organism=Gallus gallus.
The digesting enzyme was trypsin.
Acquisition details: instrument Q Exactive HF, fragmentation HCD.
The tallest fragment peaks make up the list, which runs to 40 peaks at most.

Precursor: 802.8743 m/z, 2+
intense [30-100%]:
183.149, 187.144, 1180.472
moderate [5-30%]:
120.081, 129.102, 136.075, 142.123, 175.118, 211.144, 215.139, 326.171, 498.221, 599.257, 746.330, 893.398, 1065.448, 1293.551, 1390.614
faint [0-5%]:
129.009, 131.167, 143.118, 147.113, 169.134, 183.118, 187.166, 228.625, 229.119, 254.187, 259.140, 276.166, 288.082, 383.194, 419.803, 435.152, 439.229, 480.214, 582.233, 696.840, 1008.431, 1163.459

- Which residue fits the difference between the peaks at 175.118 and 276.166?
  With a residue mass of 101.048, threonine (T) matches the gap of 101.048.

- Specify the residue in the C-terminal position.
  Arginine (R).

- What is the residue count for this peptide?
  The peptide has 13 residues.

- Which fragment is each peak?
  {"y1": 175.12, "y2": 276.17, "y3": 439.23, "y4": 599.26, "y5": 746.33, "y6": 893.40, "y7": 1008.43, "y8": 1065.45, "y9": 1180.47, "y10": 1293.55, "y11": 1390.61, "b2": 215.14, "y2-NH3": 259.14, "y4-NH3": 582.23, "y9-NH3": 1163.46, "a2": 187.14, "internal IP-CO": 183.15, "internal IP": 211.14, "internal LD": 229.12, "internal DGD": 288.08, "internal PLD": 326.17, "internal PLDG": 383.19, "internal DGDF": 435.15, "internal PLDGD": 498.22, "Imm-F": 120.08, "Imm-Y": 136.08}

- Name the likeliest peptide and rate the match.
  {"TIPLDGDFFC(cam)YTR": "very high, 99%"}

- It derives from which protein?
  aldehyde dehydrogenase (NAD(+)) (ALDH2, A0A8V1ABW8), residues 228 to 240.

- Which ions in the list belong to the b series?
  b2.

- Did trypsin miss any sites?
  Zero.